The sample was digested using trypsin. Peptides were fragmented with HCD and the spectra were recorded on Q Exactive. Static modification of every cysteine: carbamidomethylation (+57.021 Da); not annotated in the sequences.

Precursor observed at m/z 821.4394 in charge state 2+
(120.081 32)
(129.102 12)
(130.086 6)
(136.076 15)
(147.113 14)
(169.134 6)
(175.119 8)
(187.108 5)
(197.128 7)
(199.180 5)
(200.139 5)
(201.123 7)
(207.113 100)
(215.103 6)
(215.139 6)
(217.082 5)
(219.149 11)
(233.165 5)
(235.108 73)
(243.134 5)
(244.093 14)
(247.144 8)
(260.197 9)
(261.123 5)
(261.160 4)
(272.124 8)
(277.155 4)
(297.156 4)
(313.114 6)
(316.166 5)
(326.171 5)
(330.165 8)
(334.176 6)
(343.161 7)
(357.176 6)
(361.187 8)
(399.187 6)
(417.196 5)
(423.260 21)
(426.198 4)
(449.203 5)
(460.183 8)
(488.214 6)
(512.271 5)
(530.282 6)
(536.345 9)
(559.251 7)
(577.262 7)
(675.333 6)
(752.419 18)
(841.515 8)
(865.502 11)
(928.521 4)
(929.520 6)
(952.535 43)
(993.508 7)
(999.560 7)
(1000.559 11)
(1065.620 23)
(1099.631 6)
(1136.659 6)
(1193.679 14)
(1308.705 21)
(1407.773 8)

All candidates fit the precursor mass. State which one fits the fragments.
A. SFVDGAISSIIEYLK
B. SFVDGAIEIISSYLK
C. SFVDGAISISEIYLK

C; SFVDGAISISEIYLK.

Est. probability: 99%
What each peak is: 120.081: immonium F, 129.102: y1-H2O, 130.086: y1-NH3, 136.076: immonium Y, 147.113: y1, 187.108: VD-CO internal, 201.123: IS internal, 207.113: a2, 215.103: VD internal, 215.139: EI-CO internal, 217.082: SE internal, 219.149: FV-CO internal, 235.108: b2, 243.134: EI internal, 244.093: DGA internal, 247.144: FV internal, 260.197: y2, 272.124: VDG internal, 277.155: IY internal, 316.166: b3-H2O, 330.165: ISE internal, 334.176: b3, 343.161: VDGA internal, 357.176: DGAI internal, 417.196: SISE internal, 423.260: y3, 449.203: b4, 488.214: b5-H2O, 536.345: y4, 559.251: b6-H2O, 577.262: b6, 752.419: y6, 865.502: y7, 952.535: y8, 1065.620: y9, 1136.659: y10, 1193.679: y11, 1308.705: y12, 1407.773: y13